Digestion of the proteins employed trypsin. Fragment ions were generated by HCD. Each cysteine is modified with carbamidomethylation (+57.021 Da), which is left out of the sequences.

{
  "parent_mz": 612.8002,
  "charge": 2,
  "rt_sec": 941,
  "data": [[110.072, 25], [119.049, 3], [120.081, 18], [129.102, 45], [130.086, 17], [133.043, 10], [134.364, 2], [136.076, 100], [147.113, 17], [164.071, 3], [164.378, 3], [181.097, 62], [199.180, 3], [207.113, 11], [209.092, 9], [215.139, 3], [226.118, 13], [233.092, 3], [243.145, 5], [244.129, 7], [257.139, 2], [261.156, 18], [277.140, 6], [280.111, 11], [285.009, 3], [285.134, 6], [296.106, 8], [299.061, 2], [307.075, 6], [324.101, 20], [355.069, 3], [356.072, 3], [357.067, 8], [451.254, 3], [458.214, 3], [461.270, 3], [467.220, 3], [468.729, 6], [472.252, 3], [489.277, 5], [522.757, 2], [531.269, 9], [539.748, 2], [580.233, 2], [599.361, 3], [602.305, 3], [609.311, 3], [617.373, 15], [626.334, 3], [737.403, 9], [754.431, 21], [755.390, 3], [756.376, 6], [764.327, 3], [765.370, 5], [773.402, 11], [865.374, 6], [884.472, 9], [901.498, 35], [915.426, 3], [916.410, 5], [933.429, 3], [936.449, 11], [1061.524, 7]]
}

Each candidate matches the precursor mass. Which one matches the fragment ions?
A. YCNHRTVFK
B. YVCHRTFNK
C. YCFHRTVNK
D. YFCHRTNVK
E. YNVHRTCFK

Candidate C. Tally of matched b and y ions: 7 for A, 5 for B, 13 for C, 9 for D and 4 for E.

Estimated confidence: 0.99
Annotation: imm. H (110.072); imm. F (120.081); y1-H2O (129.102); y1-NH3 (130.086); imm. C(cam) (133.043); imm. Y (136.076); y1 (147.113); y2-H2O (243.145); y2-NH3 (244.129); FH-CO internal (257.139); y2 (261.156); FH internal (285.134); a2 (296.106); b2 (324.101); y7²⁺ (451.254); y4 (461.270); y8-NH3²⁺ (522.757); y8²⁺ (531.269); b8²⁺ (539.748); y5-H2O (599.361); y5 (617.373); y6-NH3 (737.403); y6 (754.431); b5 (764.327); b6 (865.374); y7-NH3 (884.472); y7 (901.498); y8 (1061.524)